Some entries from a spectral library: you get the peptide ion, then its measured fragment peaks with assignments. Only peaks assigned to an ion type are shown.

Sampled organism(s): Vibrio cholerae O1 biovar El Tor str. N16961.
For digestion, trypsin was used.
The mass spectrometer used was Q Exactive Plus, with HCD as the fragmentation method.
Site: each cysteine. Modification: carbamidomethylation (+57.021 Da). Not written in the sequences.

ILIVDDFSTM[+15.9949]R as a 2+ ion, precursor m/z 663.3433
120.080 -> 175 "immonium F" / 175.118 -> 69 "y1" / 185.164 -> 192 "internal IV-CO"
199.179 -> 736 "a2" / 213.158 -> 92 "internal IV" / 227.174 -> 1000 "b2"
340.259 -> 178 "b3" / 446.235 -> 46 "y4-CH4SO" / 510.230 -> 95 "y4"
593.303 -> 151 "y5-CH4SO" / 657.293 -> 137 "y5" / 708.330 -> 152 "y6-CH4SO"
772.319 -> 132 "y6" / 823.352 -> 378 "y7-CH4SO" / 887.350 -> 372 "y7"
922.423 -> 477 "y8-CH4SO" / 986.419 -> 455 "y8" / 1035.506 -> 373 "y9-CH4SO"
1099.503 -> 303 "y9" / 1148.594 -> 58 "y10-CH4SO"
Estimated probability: 0.99